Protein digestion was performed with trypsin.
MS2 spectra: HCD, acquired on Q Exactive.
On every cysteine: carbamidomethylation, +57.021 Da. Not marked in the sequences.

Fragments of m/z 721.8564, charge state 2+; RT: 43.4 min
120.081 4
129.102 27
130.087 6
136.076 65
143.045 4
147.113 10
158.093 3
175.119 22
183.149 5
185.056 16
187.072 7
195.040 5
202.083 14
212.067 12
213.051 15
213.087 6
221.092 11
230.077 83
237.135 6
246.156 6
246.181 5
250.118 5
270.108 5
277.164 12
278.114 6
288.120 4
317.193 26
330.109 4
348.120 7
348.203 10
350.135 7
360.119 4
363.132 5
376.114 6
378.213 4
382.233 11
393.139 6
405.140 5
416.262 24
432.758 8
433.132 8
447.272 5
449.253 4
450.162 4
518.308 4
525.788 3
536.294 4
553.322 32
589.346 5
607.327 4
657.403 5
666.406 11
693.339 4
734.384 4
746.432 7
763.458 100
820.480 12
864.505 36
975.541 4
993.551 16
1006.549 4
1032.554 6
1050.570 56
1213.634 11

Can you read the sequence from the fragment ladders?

Precursor at m/z 721.8564 and 2+, hence neutral mass 1441.698 Da.

y series | from C-terminus | start H2O + H+ (19.018):
y1 175.119: +156.101 = R
y2 246.156: +71.037 = A
y3 317.193: +71.037 = A
y4 416.262: +99.069 = V
y5 553.322: +137.060 = H
y6 666.406: +113.084 = L/I
y7 763.458: +97.052 = P
y8 864.505: +101.047 = T
y9 993.551: +129.046 = E
y10 1050.570: +57.019 = G
y11 1213.634: +163.064 = Y
Interval from the last y ion to the full peptide (MH+): 229.07 = a gap that fits D + N (order open)

The b ladder begins at 1.007 (a proton) and is read from the N-terminus:
b2 230.077: +229.070 = a gap that fits D + N (order open)
b3 393.139: +163.062 = Y
b4 450.162: +57.023 = G

From these steps alone: [229.070]YGETPLHVAAR. Each L may be isoleucine.

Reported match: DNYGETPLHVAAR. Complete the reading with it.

229.070 Da is DN, whose residues add up to 229.070.
Its calculated mass is 1441.695 Da, and the precursor gives 1441.698.

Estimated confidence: 0.99
Labelled peaks: y1 (175.119), y2 (246.156), y3 (317.193), y4 (416.262), y5 (553.322), y6 (666.406), y7 (763.458), y7(2+) (382.233), y8 (864.505), y8(2+) (432.758), y9 (993.551), y10 (1050.570), y10(2+) (525.788), y11 (1213.634), y11(2+) (607.327), b2 (230.077), b3 (393.139), b4 (450.162), y1-NH3 (158.093), y5-NH3 (536.294), y7-NH3 (746.432), y9-H2O (975.541), y10-H2O (1032.554), b2-H2O (212.067), b2-NH3 (213.051), b3-NH3 (376.114), b4-NH3 (433.132), a2 (202.083), int(GE) (187.072), int(YG) (221.092), int(HV) (237.135), int(NY-CO) (250.118), int(GET-H2O) (270.108), int(NY) (278.114), int(GET) (288.120), int(PLH) (348.203), int(YGE) (350.135), int(PLHV) (447.272), int(TPLH) (449.253), int(PLHVA) (518.308), int(PLHVAA) (589.346), imm. Y (136.076)